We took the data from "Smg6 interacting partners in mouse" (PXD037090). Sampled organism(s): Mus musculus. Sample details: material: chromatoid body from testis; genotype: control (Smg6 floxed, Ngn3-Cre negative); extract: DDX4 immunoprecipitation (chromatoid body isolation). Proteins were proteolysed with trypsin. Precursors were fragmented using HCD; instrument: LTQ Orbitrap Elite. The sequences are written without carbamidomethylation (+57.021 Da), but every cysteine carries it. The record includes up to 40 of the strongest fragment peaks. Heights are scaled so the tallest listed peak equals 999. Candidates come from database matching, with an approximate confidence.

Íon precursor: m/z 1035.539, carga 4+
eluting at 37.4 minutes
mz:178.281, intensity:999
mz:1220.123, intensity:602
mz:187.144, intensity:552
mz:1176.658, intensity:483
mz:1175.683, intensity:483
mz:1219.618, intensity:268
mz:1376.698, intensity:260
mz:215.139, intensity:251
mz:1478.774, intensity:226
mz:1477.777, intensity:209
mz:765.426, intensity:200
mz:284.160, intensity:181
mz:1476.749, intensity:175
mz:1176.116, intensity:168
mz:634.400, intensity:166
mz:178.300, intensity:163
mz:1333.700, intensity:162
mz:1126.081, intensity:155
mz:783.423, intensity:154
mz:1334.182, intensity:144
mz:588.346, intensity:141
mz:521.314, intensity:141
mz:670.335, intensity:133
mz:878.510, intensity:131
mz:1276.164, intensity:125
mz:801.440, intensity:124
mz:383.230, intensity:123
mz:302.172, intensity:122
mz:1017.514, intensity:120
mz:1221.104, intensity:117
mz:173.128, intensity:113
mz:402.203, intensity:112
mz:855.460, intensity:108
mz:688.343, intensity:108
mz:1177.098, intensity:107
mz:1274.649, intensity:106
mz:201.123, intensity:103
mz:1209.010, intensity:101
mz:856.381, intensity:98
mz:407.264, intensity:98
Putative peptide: TLSVSEALADTVSLSNLSTAQDTEKVTSDPSLLMLNFLK
How sure: 0.90
PTMs: none
Chemical formula: C179H300N44O65S
Calculated mass: 4138.1243 Da
Share of listed intensity explained: 64%
Backbone bonds with an ion: 17 of 38
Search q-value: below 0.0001
Protein match: Tudor domain-containing protein 6 (Tdrd6, P61407)
Position in protein: 722-760
Observed mass: 4138.127 Da
Order not fixed by the main ion series: T1-L2, V4-A7, A9-V12, S15-N16, T19-V26, T27-D29, P30-L32, F37-K39
Marked peaks: 173.128 internal-LS-CO, 187.144 a2, 201.123 internal-LS, 215.139 b2, 284.160 b3-H2O, 302.172 b3, 383.230 b4-H2O, 407.264 y3, 521.314 y4, 588.346 y10(2+), 634.400 y5, 670.335 b7-H2O, 688.343 b7, 765.426 y6, 783.423 b8-H2O, 801.440 b8, 878.510 y7, 1017.514 y18-NH3(2+), 1175.683 y10, 1176.116 y21(2+), 1219.618 y22(2+), 1220.123 y22(2+) 13C, 1274.649 b13, 1276.164 y23(2+), 1376.698 y25(2+), 1476.749 y27(2+), 1478.774 y13